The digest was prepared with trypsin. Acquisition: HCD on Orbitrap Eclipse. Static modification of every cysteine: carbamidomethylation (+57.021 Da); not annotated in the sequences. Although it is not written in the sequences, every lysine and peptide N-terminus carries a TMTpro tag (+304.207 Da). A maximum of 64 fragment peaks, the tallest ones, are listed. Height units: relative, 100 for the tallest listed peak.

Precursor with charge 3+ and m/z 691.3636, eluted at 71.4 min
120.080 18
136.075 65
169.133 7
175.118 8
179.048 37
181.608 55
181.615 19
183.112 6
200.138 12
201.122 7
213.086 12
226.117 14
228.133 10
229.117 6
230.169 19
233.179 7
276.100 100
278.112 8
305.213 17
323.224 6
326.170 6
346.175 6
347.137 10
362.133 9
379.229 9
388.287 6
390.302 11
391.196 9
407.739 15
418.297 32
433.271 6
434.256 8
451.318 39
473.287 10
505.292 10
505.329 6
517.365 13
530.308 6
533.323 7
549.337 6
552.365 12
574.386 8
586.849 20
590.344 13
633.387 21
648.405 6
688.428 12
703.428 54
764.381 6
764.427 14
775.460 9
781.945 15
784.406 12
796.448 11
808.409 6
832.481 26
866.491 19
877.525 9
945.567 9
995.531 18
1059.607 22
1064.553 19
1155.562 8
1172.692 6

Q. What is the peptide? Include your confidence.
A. {"IVGNSGLNIYNLYAPC": "99%"}

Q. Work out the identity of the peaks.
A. 136.075 is immonium Y, 179.048 is y1, 276.100 is y2, 305.213 is tag ion, 347.137 is y3, 390.302 is a1, 391.196 is int. NIY, 418.297 is b1, 517.365 is b2, 574.386 is b3, 688.428 is b4, 775.460 is b5, 832.481 is b6, 945.567 is b7, 1059.607 is b8, 1172.692 is b9